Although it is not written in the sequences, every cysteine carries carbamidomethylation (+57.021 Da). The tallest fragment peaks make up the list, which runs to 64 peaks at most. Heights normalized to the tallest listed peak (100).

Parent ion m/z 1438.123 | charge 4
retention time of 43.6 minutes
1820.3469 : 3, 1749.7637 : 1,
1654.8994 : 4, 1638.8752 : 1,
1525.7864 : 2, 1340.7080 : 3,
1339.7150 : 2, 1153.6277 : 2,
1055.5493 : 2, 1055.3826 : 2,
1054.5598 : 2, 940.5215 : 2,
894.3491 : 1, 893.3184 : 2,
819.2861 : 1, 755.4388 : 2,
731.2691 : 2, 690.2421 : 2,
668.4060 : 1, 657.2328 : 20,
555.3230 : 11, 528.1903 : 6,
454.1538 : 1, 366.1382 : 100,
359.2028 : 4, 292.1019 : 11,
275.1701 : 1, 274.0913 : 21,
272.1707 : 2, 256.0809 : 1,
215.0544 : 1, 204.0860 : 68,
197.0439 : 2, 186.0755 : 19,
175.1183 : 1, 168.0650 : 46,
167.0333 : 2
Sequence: unknown

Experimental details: The protein sample was treated with trypsin for digestion. The experiment used HCD for fragmentation.